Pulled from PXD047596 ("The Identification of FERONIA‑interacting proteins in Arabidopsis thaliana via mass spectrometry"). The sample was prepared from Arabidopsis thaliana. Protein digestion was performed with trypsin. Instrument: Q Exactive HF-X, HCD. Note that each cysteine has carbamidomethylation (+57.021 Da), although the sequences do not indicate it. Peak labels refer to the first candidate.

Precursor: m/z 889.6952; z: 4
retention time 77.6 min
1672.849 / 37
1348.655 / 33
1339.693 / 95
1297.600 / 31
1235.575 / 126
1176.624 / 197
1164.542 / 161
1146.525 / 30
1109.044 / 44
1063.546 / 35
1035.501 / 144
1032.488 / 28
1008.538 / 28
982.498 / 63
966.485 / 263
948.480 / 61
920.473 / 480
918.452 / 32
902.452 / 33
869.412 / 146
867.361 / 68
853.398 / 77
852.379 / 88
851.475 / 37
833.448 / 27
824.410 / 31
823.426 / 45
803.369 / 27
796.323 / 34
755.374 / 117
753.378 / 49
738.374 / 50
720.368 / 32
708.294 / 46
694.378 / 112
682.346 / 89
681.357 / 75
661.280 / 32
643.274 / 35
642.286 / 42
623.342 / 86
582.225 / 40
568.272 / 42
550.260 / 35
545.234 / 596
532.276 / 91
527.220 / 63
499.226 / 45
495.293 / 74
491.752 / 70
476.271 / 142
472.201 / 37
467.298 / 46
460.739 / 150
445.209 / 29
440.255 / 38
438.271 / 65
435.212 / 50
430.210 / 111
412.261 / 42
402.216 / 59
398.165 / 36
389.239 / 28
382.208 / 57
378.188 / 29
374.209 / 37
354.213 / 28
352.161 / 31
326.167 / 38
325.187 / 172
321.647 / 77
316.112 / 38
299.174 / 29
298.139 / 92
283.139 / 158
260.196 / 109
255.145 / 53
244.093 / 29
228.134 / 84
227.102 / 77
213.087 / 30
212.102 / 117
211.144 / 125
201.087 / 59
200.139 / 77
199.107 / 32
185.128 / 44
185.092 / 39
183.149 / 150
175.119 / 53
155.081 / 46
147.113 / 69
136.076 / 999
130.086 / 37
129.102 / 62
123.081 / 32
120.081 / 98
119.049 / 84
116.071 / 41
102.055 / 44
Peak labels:
* 147.11 = y1 +K
* 260.20 = y2 +L
* 389.24 = y3 +E
* 476.27 = y4 +S
* 623.34 = y5 +F
* 694.38 = y6 +A
* 823.43 = y7 +E
* 920.47 = y8 +P
* 460.74 = y8++
* 1035.50 = y9 +D
* 1164.54 = y10 +E
* 1235.58 = y11 +A
* 1348.66 = y12 +L
* 1672.85 = y15 +PLN
* 1109.04 = y21++
* 228.13 = b3 +IGG
* 382.21 = b5 +GP
* 495.29 = b6 +L
* 681.36 = b8 +GE
* 738.37 = b9 +G
* 966.49 = b11 +LD
* 1063.55 = b12 +P
* 1176.62 = b13 +L
* 1339.69 = b14 +Y
* 129.10 = y1-H2O
* 130.09 = y1-NH3
* 902.45 = y8-H2O
* 1146.53 = y10-H2O
* 720.37 = b9-H2O
* 833.45 = b10-H2O
* 948.48 = b11-H2O
* 200.14 = a3
* 354.21 = a5
* 467.30 = a6
* 155.08 = int(GP)
* 183.15 = int(PL-CO)
* 185.09 = int(DP-CO)
* 185.13 = int(LA)
* 199.11 = int(PE-CO)
* 201.09 = int(AE)
* 211.14 = int(PL)
* 212.10 = int(GGP)
* 213.09 = int(DP)
* 227.10 = int(PE)
* 244.09 = int(GEG)
* 283.14 = int(PGGA)
* 298.14 = int(PEA)
* 299.17 = int(NLA)
* 316.11 = int(AED)
* 325.19 = int(PLN)
* 374.21 = int(PLY)
* 430.21 = int(PGGAF)
* 438.27 = int(PLNL)
* 445.21 = int(PEAF)
* 545.23 = int(PGGAFD)
* 661.28 = int(PEAFSE)
* 102.06 = imm E
* 120.08 = imm F
* 136.08 = imm Y
Peptide candidates:
  IGGGPLGEGLDPLYPGGAFDPLNLAEDPEAFSELK	0.99
Modified residues: none | Theoretical neutral mass: 3554.7457 Da | Mass error: +1.7 ppm | Matched intensity: 75% | Bonds covered: 22 of 34 | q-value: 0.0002 | Observed mass: 3554.752 Da